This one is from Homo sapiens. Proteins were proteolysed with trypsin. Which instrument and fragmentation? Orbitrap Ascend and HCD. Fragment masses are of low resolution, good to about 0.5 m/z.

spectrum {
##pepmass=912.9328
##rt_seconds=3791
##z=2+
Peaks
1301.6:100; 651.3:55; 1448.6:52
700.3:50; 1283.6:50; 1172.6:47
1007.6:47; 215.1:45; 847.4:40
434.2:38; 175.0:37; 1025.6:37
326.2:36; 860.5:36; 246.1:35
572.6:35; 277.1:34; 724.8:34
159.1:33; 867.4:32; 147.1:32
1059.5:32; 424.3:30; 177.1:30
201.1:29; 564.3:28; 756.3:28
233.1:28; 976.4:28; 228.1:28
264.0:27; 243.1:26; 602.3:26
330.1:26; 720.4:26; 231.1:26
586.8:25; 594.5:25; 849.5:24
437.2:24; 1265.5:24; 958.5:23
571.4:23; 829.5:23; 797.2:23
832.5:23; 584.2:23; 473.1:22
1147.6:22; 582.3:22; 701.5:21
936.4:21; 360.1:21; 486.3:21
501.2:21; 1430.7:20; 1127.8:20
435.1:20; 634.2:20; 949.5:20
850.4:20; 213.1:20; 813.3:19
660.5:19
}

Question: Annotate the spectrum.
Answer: 1301.6 is b11 | 651.3 is b11++ | 1448.6 is b12 | 1283.6 is b11-H2O | 1172.6 is b10 | 215.1 is a2 | 1025.6 is b9 | 326.2 is b3-H2O | 246.1 is y3-H2O | 724.8 is b12++ | 159.1 is y2-H2O | 867.4 is b7 | 177.1 is y2 | 243.1 is b2 | 602.3 is b5 | 720.4 is b6-H2O | 586.8 is b10++ | 849.5 is b7-H2O | 958.5 is y9 | 584.2 is b5-H2O | 936.4 is b8-H2O | 1430.7 is b12-H2O

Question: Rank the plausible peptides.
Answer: ELTEEK[Label:13C(6)15N(2)]ESAFEFLSSA (0.99)

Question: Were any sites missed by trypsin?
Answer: There are none.

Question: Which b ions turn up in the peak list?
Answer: b2, b5, b7, b9, b10, b11 and b12.

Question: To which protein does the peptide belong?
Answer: Malate dehydrogenase, cytoplasmic (MDH1, P40925), residues 319 to 334.

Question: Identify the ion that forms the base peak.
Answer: Ion b11 is the peak at m/z 1301.6: the first 11 residues (ELTEEKESAFE), charge 1+.